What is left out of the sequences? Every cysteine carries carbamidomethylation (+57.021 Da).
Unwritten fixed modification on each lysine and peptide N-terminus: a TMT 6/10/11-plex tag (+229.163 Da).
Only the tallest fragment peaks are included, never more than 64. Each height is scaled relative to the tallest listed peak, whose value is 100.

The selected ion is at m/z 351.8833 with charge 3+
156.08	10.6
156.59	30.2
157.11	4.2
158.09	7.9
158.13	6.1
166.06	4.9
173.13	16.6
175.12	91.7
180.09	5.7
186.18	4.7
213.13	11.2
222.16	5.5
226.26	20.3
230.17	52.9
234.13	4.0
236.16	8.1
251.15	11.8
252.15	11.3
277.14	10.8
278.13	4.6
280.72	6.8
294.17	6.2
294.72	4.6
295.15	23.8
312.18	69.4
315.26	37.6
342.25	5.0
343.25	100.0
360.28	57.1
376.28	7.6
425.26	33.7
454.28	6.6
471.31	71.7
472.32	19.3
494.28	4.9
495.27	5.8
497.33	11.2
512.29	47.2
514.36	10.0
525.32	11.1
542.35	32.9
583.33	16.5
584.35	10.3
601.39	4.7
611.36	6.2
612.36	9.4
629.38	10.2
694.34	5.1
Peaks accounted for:
mz,ion
156.59,y2²⁺
157.11,y1-H2O
158.09,y1-NH3
175.12,y1
213.13,y3²⁺
230.17,intact tag
251.15,int(LH)
294.17,y2-H2O
295.15,y2-NH3
312.18,y2
315.26,a1
343.25,b1
425.26,y3
454.28,b2-NH3
471.31,b2
494.28,y4-H2O
495.27,y4-NH3
512.29,y4
514.36,a3
525.32,b3-NH3
542.35,b3
583.33,y5
601.39,a4
611.36,b4-H2O
629.38,b4
Best match: IQASLHR
Match confidence: 0.99
Elemental formula: C43[13C]4H81N14[15N]O12
Theoretical neutral mass: 1052.6294 Da
Precursor error: -1.2 ppm
Share of listed intensity explained: 74%
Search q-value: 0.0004
Taxon: Homo sapiens
Measured neutral mass: 1052.628 Da

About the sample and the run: The material is from Homo sapiens. Conditions of this sample: strain: SaOS-2; material: osteosarcoma cells; tmt mix: MST4 overexpression and empty vector control, three replicates each. Protein digestion was performed with trypsin. The fragmentation method was HCD, and the measurements were made on Orbitrap Fusion.